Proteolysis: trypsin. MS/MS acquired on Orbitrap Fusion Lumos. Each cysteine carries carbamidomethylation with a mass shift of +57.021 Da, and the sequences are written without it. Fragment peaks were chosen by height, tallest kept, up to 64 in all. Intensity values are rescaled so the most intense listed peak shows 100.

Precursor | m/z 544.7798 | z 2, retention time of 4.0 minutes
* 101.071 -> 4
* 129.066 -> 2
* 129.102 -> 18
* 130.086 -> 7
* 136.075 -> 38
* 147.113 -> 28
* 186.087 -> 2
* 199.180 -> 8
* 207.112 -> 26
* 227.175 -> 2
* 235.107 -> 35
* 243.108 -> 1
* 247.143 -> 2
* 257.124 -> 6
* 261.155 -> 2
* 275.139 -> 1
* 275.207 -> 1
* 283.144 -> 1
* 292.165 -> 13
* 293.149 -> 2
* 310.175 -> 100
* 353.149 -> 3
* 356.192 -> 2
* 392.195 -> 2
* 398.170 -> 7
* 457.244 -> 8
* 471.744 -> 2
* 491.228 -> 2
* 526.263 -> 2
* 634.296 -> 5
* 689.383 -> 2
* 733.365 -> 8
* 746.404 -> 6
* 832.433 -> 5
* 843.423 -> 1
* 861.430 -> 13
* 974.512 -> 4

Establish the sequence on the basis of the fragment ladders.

Neutral precursor mass: 1087.545 Da, from m/z 544.7798 at charge 2+.

y ladder (C-terminus first), start = water + proton (19.018):
y1 147.113: +128.095 = K
y2 261.155: +114.042 = N
y3 392.195: +131.040 = M
y5 634.296: +242.101 = a gap, perhaps N + Q
y6 733.365: +99.069 = V
y7 832.433: +99.068 = V
Between the last y ion and the whole peptide (MH+): 256.12 = maybe Q + Q

b-ion series, N-terminus onward, starting at 1.007 (a proton):
b 129.066: +128.059 = a gap, perhaps Q, or A + G
b 257.124: +128.058 = Q
b 356.192: +99.068 = V

Sequence with mass gaps: [gap 128.059]QVV[gap 242.101]MNK.

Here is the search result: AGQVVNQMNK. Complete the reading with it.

128.059 = AG (calculated 128.059)
242.101 = NQ (calculated 242.102)
The whole peptide comes to 1087.544 Da, against 1087.545 measured.

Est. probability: 99%
Annotated peaks: 147.113 y1, 129.102 y1-H2O, 733.365 y6, 130.086 y1-NH3, 257.124 b3, 634.296 y5, 832.433 y7, 101.071 a2, 129.066 b2, 261.155 y2, 392.195 y3, 356.192 b4